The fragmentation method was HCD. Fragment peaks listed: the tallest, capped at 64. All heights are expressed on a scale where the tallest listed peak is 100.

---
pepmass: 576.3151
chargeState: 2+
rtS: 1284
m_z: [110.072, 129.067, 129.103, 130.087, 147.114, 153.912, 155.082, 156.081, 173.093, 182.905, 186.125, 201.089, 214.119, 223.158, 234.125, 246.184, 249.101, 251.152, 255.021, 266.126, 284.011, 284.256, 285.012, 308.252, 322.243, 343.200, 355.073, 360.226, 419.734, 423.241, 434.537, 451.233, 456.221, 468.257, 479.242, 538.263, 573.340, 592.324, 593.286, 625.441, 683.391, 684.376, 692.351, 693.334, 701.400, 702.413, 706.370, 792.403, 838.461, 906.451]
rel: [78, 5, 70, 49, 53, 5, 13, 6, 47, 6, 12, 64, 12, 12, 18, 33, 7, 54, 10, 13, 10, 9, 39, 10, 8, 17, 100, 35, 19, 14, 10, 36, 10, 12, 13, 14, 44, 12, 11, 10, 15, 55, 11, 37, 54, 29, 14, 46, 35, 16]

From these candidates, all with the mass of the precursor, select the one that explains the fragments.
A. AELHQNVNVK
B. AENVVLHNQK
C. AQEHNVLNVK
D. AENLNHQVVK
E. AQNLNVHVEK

AELHQNVNVK, candidate A. Compare the matched b and y ions: 12 for A, 2 for B, 5 for C, 4 for D and 1 for E.

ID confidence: high, 99%
Peak annotations: 110.072 -> immonium H, 129.103 -> y1-H2O, 130.087 -> y1-NH3, 147.114 -> y1, 173.093 -> a2, 186.125 -> NV-CO internal, 201.089 -> b2, 214.119 -> NV internal, 223.158 -> LH-CO internal, 246.184 -> y2, 251.152 -> LH internal, 266.126 -> HQ internal, 343.200 -> y3-NH3, 360.226 -> y3, 419.734 -> y7^2, 423.241 -> a4, 451.233 -> b4, 456.221 -> QNVN internal, 479.242 -> HQNV internal, 573.340 -> y5, 684.376 -> y6-NH3, 693.334 -> b6, 701.400 -> y6, 792.403 -> b7, 838.461 -> y7, 906.451 -> b8